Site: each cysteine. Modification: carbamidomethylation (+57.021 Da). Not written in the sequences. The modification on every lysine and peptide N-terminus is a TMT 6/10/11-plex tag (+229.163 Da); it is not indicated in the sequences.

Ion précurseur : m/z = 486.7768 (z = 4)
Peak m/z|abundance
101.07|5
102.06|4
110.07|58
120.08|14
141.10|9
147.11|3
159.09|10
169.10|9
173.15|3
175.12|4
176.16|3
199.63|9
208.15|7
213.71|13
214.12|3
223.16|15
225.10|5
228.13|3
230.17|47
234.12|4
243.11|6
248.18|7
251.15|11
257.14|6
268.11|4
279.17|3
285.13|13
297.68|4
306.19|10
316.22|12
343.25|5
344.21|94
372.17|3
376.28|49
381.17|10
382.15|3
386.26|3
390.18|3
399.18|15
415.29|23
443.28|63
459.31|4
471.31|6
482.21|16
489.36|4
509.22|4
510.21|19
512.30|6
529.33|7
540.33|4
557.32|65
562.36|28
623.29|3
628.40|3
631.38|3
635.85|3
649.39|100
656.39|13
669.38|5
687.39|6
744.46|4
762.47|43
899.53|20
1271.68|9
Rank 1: NVNVQNFHISWK, near certain
Mods: only the fixed ones; Monoisotopic mass: 1943.0783 Da; Precursor mass error: -0.1 ppm; Matched intensity: 79%; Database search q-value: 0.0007; Observed mass: 1943.078 Da; Residues the ladder does not order: Q5-F7
Peaks accounted for: y1 (376.28), y2 (562.36), y3 (649.39), y4 (762.47), y5 (899.53), b1 (344.21), b2 (443.28), b3 (557.32), b4 (656.39), y3-H2O (631.38), y4-H2O (744.46), y8-NH3 (1271.68), y8-H2O++ (635.85), a1 (316.22), a2 (415.29), a3 (529.33), a4 (628.40), internal VN (214.12), internal HI-CO (223.16), internal VQ (228.13), internal QN (243.11), internal HI (251.15), internal FH-CO (257.14), internal FH (285.13), internal QNF (390.18), internal NFH (399.18), imm Q (101.07), imm H (110.07), imm F (120.08), imm W (159.09), whole tag (230.17)

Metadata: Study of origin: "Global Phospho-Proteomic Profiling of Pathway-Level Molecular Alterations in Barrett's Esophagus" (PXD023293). Species sampled: Homo sapiens. The sample: material: esophageal biopsy; multiplexed: Barrett's esophagus, paired adjacent normal and non-Barrett's control biopsies. Enzyme: trypsin. Acquisition instrument: Q Exactive HF-X. Fragment m/z values are singly charged equivalents where a charge could be assigned, and as recorded otherwise.